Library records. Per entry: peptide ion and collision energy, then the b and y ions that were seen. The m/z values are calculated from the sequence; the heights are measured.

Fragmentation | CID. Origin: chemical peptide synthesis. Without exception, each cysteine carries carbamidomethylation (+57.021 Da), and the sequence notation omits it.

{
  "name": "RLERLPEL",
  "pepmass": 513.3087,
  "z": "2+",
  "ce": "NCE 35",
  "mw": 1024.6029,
  "peaks": [[869.509,111,"y7"],[756.425,55,"y6"],[668.420,83,"b5"],[627.382,139,"y5"],[555.336,55,"b4"],[471.281,83,"y4"],[447.761,999,"b7(2+)"],[399.235,139,"b3"],[383.240,83,"b6(2+)"],[358.197,166,"y3"],[334.714,83,"b5(2+)"],[278.172,166,"b4(2+)"],[270.192,55,"b2"]]
}

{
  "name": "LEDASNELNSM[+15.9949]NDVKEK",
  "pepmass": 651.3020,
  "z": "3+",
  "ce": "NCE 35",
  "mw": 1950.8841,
  "peaks": [[919.907,120,"y16(2+)"],[855.386,999,"y15(2+)"],[797.872,100,"y14(2+)"],[762.354,100,"y13(2+)"],[718.838,30,"y12(2+)"],[630.273,20,"b6"],[597.295,20,"y10(2+)"],[429.198,10,"b4"],[358.161,20,"b3"],[243.134,80,"b2"]]
}

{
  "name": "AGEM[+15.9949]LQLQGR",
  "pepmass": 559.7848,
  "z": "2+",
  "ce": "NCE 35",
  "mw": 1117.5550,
  "peaks": [[944.451,70,"b9"],[887.429,519,"b8"],[861.461,180,"y7"],[759.371,410,"b7"],[714.426,410,"y6"],[646.286,490,"b6"],[601.342,719,"y5"],[524.266,140,"y9(2+)"],[518.228,310,"b5"],[495.755,160,"y8(2+)"],[473.283,999,"y4"],[431.234,150,"y7(2+)"],[405.144,200,"b4"],[360.199,679,"y3"],[258.108,50,"b3"],[232.140,559,"y2"],[175.119,20,"y1"]]
}

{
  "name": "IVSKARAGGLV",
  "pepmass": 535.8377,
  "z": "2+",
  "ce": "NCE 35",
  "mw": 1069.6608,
  "peaks": [[957.584,20,"y10"],[953.589,80,"b10"],[858.516,869,"y9"],[840.505,120,"b9"],[783.484,30,"b8"],[771.484,120,"y8"],[726.462,40,"b7"],[655.425,70,"b6"],[643.389,410,"y7"],[572.352,120,"y6"],[499.324,80,"b5"],[479.296,330,"y10(2+)"],[477.298,829,"b10(2+)"],[429.761,999,"y9(2+)"],[428.287,60,"b4"],[420.756,70,"b9(2+)"],[416.250,30,"y5"],[392.245,30,"b8(2+)"],[386.245,60,"y8(2+)"],[345.213,10,"y4"],[300.192,50,"b3"],[288.192,10,"y3"],[231.170,20,"y2"],[213.160,160,"b2"]]
}

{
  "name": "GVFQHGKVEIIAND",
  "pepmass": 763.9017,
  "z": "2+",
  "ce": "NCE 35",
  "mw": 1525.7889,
  "peaks": [[1279.716,220,"b12"],[1208.679,769,"b11"],[1095.579,979,"y10"],[982.510,260,"b9"],[958.520,260,"y9"],[901.499,50,"y8"],[853.468,160,"b8"],[754.399,320,"b7"],[735.391,200,"y13(2+)"],[697.383,979,"b13(2+)"],[685.857,140,"y12(2+)"],[674.336,350,"y6"],[640.362,999,"b12(2+)"],[626.305,330,"b6"],[612.323,100,"y11(2+)"],[604.843,789,"b11(2+)"],[569.283,260,"b5"],[548.293,360,"y10(2+)"],[545.293,90,"y5"],[491.759,70,"b9(2+)"],[479.764,20,"y9(2+)"],[451.253,20,"y8(2+)"],[432.209,160,"y4"],[427.238,60,"b8(2+)"],[377.703,10,"b7(2+)"],[319.125,150,"y3"],[304.166,20,"b3"],[248.088,90,"y2"]]
}

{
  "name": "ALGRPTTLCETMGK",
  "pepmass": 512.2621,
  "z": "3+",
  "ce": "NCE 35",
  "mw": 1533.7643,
  "peaks": [[838.380,30,"y7"],[810.483,40,"b8"],[732.371,70,"y13(2+)"],[725.296,230,"y6"],[697.399,60,"b7"],[694.837,20,"b13(2+)"],[675.829,999,"y12(2+)"],[666.326,60,"b12(2+)"],[647.318,50,"y11(2+)"],[600.806,40,"b11(2+)"],[596.352,20,"b6"],[569.268,10,"y10(2+)"],[565.265,90,"y5"],[550.282,40,"b10(2+)"],[495.304,20,"b5"],[485.761,140,"b9(2+)"],[470.217,20,"y8(2+)"],[436.222,30,"y4"],[419.694,90,"y7(2+)"],[405.745,280,"b8(2+)"],[398.251,10,"b4"],[363.151,80,"y6(2+)"],[349.203,40,"b7(2+)"],[335.175,20,"y3"],[204.134,10,"y2"],[185.128,80,"b2"]]
}

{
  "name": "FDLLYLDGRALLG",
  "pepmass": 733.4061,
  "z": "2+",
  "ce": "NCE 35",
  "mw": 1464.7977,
  "peaks": [[1277.689,270,"b11"],[1164.605,100,"b10"],[1093.568,40,"b9"],[1090.625,20,"y10"],[977.541,100,"y9"],[880.445,30,"b7"],[814.478,90,"y8"],[765.418,30,"b6"],[701.394,110,"y7"],[695.890,999,"b12(2+)"],[659.872,30,"y12(2+)"],[652.334,50,"b5"],[639.348,599,"b11(2+)"],[602.358,20,"y11(2+)"],[586.367,60,"y6"],[582.806,160,"b10(2+)"],[547.287,20,"b9(2+)"],[529.346,10,"y5"],[489.271,30,"b4"],[376.187,40,"b3"]]
}

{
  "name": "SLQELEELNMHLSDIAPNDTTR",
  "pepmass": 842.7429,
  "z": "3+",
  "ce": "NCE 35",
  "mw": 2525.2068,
  "peaks": [[1823.884,20,"b16"],[1202.601,30,"y11"],[1187.561,40,"b10"],[1163.553,140,"y20(2+)"],[1126.031,50,"b20(2+)"],[1099.523,230,"y19(2+)"],[1089.517,80,"y10"],[1075.507,40,"b19(2+)"],[1056.521,70,"b9"],[1035.002,160,"y18(2+)"],[1017.994,30,"b18(2+)"],[1002.485,120,"y9"],[978.460,410,"y17(2+)"],[960.972,20,"b17(2+)"],[942.478,80,"b8"],[913.939,450,"y16(2+)"],[912.446,849,"b16(2+)"],[887.458,130,"y8"],[876.927,390,"b15(2+)"],[849.417,30,"y15(2+)"],[829.394,130,"b7"],[820.385,380,"b14(2+)"],[792.875,190,"y14(2+)"],[774.374,410,"y7"],[762.872,40,"b13(2+)"],[735.854,50,"y13(2+)"],[719.356,50,"b12(2+)"],[703.337,999,"y6"],[700.351,70,"b6"],[670.334,90,"y12(2+)"],[662.814,30,"b11(2+)"],[606.284,50,"y5"],[571.309,80,"b5"],[492.241,30,"y4"],[458.225,40,"b4"],[444.233,20,"y8(2+)"],[387.691,50,"y7(2+)"],[377.214,20,"y3"],[352.172,90,"y6(2+)"],[329.182,20,"b3"]]
}

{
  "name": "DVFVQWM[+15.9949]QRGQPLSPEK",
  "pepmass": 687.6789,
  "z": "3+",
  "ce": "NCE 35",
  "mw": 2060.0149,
  "peaks": [[1391.652,24,"b11"],[1050.471,24,"b8"],[957.962,12,"b16(2+)"],[923.967,999,"y15(2+)"],[922.413,37,"b7"],[893.441,12,"b15(2+)"],[855.457,73,"y8"],[850.433,536,"y14(2+)"],[844.914,73,"b14(2+)"],[801.398,938,"b13(2+)"],[798.436,37,"y7"],[775.377,61,"b6"],[744.856,24,"b12(2+)"],[736.869,512,"y12(2+)"],[696.330,122,"b11(2+)"],[670.377,402,"y6"],[643.830,110,"y11(2+)"],[632.301,61,"b10(2+)"],[603.790,85,"b9(2+)"],[589.298,158,"b5"],[573.324,37,"y5"],[570.312,134,"y10(2+)"],[506.283,98,"y9(2+)"],[461.239,158,"b4"],[460.240,73,"y4"],[373.208,61,"y3"],[362.171,183,"b3"],[335.692,37,"y6(2+)"],[276.155,12,"y2"],[215.103,37,"b2"]]
}

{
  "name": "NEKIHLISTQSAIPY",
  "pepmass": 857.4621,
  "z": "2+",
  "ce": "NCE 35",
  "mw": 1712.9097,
  "peaks": [[1435.790,989,"b13"],[1322.706,70,"b12"],[1251.669,20,"b11"],[1229.652,30,"y11"],[1164.637,50,"b10"],[1092.594,10,"y10"],[1036.579,20,"b9"],[979.509,10,"y9"],[935.531,30,"b8"],[848.499,190,"b7"],[800.441,10,"y14(2+)"],[766.925,90,"b14(2+)"],[735.415,70,"b6"],[718.399,999,"b13(2+)"],[678.346,10,"y6"],[661.857,220,"b12(2+)"],[626.338,10,"b11(2+)"],[622.331,30,"b5"],[582.822,10,"b10(2+)"],[485.272,20,"b4"],[392.218,30,"y3"],[279.134,290,"y2"]]
}

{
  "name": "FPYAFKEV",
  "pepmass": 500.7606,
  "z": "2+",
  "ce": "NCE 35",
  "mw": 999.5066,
  "peaks": [[883.435,50,"b7"],[853.445,90,"y7"],[756.393,440,"y6"],[754.392,100,"b6"],[626.297,70,"b5"],[593.329,210,"y5"],[522.292,160,"y4"],[479.229,90,"b4"],[442.221,120,"b7(2+)"],[427.226,999,"y7(2+)"],[408.192,70,"b3"],[378.700,140,"y6(2+)"],[377.700,20,"b6(2+)"],[375.224,50,"y3"],[261.650,40,"y4(2+)"],[247.129,20,"y2"],[245.128,140,"b2"]]
}

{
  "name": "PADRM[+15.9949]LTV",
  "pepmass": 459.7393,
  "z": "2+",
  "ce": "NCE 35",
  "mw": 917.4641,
  "peaks": [[821.419,90,"y7"],[801.392,110,"b7"],[750.381,140,"y6"],[700.345,290,"b6"],[635.354,70,"y5"],[587.261,50,"b5"],[440.225,30,"b4"],[401.200,999,"b7(2+)"],[350.676,270,"b6(2+)"],[294.134,60,"b5(2+)"],[284.124,80,"b3"],[219.134,140,"y2"],[169.097,50,"b2"]]
}

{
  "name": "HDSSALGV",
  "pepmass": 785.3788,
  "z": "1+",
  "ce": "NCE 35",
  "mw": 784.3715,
  "peaks": [[668.300,310,"b7"],[648.320,60,"y7"],[611.278,999,"b6"],[533.293,40,"y6"],[498.194,220,"b5"],[427.157,40,"b4"],[359.229,40,"y4"],[340.125,50,"b3"],[253.093,60,"b2"]]
}

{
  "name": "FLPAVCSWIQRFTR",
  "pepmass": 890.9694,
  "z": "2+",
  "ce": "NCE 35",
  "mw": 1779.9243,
  "peaks": [[1633.863,38,"y13"],[1606.820,192,"b13"],[1520.779,58,"y12"],[1505.772,38,"b12"],[1358.704,96,"b11"],[1352.689,38,"y10"],[1253.621,77,"y9"],[1202.603,19,"b10"],[1093.590,38,"y8"],[1074.544,38,"b9"],[1006.558,77,"y7"],[820.479,135,"y6"],[817.435,230,"y13(2+)"],[803.914,154,"b13(2+)"],[775.381,96,"b7"],[760.893,999,"y12(2+)"],[753.390,211,"b12(2+)"],[712.367,864,"y11(2+)"],[707.395,58,"y5"],[688.349,135,"b6"],[679.856,58,"b11(2+)"],[676.848,96,"y10(2+)"],[627.314,96,"y9(2+)"],[579.336,38,"y4"],[547.299,38,"y8(2+)"],[528.318,58,"b5"],[503.783,38,"y7(2+)"],[429.250,58,"b4"],[423.235,115,"y3"],[276.167,38,"y2"],[261.160,38,"b2"]]
}